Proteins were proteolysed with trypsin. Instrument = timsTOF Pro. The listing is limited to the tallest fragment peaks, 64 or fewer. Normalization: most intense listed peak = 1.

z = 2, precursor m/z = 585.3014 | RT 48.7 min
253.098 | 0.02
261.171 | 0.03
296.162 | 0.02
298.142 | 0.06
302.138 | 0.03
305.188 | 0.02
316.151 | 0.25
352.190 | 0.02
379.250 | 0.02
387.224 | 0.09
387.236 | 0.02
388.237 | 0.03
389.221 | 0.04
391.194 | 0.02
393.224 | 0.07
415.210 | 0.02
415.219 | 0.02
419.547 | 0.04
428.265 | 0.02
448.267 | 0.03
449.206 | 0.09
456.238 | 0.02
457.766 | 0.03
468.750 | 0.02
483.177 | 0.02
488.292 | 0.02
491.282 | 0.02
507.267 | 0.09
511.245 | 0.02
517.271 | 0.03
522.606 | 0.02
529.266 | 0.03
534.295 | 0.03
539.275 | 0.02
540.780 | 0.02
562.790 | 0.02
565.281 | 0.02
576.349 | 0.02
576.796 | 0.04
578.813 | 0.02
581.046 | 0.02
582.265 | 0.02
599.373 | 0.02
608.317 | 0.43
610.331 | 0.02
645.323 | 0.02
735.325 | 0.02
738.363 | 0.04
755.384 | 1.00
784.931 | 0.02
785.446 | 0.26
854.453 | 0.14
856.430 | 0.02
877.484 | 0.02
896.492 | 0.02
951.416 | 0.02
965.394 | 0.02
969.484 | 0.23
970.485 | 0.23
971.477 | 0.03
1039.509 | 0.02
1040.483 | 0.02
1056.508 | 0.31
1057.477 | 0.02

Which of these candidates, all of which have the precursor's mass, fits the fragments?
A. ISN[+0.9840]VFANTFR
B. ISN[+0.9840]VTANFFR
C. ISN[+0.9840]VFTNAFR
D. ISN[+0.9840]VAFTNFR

C, that is, ISN[+0.9840]VFTNAFR. Matched b and y ions: 7 for A, 6 for B, 9 for C and 6 for D.

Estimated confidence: 99%
Assignments:
298.142,b3-H2O
316.151,b3
387.224,a4
393.224,y3
415.219,b4
449.206,internal-SN[+0.9840]VF
507.267,y4
608.317,y5
645.323,b6-H2O
738.363,y6-NH3
755.384,y6
854.453,y7
969.484,y8
970.485,y8 isotope
1056.508,y9